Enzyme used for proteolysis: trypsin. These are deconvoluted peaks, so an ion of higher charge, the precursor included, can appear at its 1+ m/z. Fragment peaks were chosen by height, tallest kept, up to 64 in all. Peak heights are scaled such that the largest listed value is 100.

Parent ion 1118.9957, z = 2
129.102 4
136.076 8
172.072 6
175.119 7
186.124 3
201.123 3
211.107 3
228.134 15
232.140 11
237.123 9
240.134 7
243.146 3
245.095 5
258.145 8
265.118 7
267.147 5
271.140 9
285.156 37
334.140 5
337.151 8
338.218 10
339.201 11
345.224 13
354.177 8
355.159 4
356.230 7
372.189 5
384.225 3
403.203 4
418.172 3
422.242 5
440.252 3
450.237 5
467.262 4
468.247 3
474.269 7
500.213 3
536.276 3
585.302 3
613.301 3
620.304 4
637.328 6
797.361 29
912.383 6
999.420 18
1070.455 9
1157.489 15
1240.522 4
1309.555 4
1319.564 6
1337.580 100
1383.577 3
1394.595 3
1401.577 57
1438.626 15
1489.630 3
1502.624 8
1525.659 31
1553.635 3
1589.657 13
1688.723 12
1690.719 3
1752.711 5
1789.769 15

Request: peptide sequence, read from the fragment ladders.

For precursor m/z 1118.9957 and charge 2+: neutral mass 2235.977 Da.

y ladder, starting at 19.018 for water plus a proton, read from the C-terminus:
y1 175.119: +156.101 = R
y2 232.140: +57.021 = G
y3 345.224: +113.084 = L/I
y4 474.269: +129.045 = E
y5 637.328: +163.059 = Y
y6 797.361: +160.033 = C(+57.02)
y7 912.383: +115.022 = D
y8 999.420: +87.037 = S
y9 1070.455: +71.035 = A
y10 1157.489: +87.034 = S
y12 1401.577: +244.088 = a gap that may be D + E, or M(+15.99) + P (this step gives no order)
y13 1502.624: +101.047 = T
y14 1589.657: +87.033 = S
y15 1752.711: +163.054 = Y
Remainder from the last y ion to MH+: 484.27 = a stretch that the mass alone does not identify

b-ion series, N-terminus onward, starting at 1.007 (a proton):
b2 228.134: +227.127 = a gap that may be A + R, or L/I + N, or Q + V (this step gives no order)
b3 285.156: +57.022 = G
b4 384.225: +99.069 = V

Joining the ladders at b 384.225 and y 1752.711: 101.06 = T

Sequence with mass gaps: <227.127>GVTYST<244.088>SASDC[Carbamidomethyl]YELGR. I and L are not distinguished.

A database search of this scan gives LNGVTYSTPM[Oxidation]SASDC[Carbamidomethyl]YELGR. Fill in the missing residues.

- LN: calculated 227.127, observed 227.127
- PM[Oxidation]: calculated 244.088, observed 244.088
Its calculated mass is 2235.978 Da, and the precursor gives 2235.977.

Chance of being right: 99%
Explained peaks:
  175.119 y1
  232.140 y2
  345.224 y3
  474.269 y4
  637.328 y5
  797.361 y6
  912.383 y7
  999.420 y8
  1070.455 y9
  1157.489 y10
  1401.577 y12
  1502.624 y13
  1589.657 y14
  1752.711 y15
  228.134 b2
  285.156 b3
  384.225 b4
  620.304 y5-NH3
  1240.522 y11-CH4SO
  1337.580 y12-CH4SO
  1383.577 y12-H2O
  1438.626 y13-CH4SO
  1525.659 y14-CH4SO
  1688.723 y15-CH4SO
  1789.769 y16-CH4SO
  211.107 b2-NH3
  267.147 b3-H2O
  467.262 b5-H2O
  468.247 b5-NH3
  356.230 a4
  172.072 internal NG
  201.123 internal VT
  237.123 internal TY-CO
  240.134 internal GVT-H2O
  245.095 internal PM[Oxidation]
  258.145 internal GVT
  265.118 internal TY
  271.140 internal NGV
  372.189 internal NGVT
  136.076 Y immonium